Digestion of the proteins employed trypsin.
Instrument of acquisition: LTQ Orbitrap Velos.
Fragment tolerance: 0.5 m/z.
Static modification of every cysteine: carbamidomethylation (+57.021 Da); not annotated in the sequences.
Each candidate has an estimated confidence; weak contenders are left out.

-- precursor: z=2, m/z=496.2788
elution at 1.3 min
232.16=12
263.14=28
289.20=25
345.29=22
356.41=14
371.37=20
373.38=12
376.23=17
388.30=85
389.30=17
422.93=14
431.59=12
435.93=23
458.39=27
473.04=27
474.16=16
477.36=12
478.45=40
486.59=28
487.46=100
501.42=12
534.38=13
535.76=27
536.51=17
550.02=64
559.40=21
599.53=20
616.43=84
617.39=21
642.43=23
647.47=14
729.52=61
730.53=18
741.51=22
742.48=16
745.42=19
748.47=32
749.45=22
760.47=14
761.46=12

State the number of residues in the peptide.
A total of 9 residues.

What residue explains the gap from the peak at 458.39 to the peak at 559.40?
A gap of 101.01 fits threonine (T), residue mass 101.05.

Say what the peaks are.
232.16	y2
263.14	b2
345.29	y3
376.23	b3
422.93	y8++
458.39	y4
487.46	precursor-H2O++
534.38	b5
559.40	y5
616.43	y6
617.39	y6 13C
647.47	b6
729.52	y7
730.53	y7 13C
760.47	b7

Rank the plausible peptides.
FDLGTILGR
Assignment confidence: high

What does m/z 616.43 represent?
The ion observed at m/z 616.43 is y6. It represents the last 6 residues (GTILGR), charge 1+.

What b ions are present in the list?
b2, b3, b5, b6 and b7.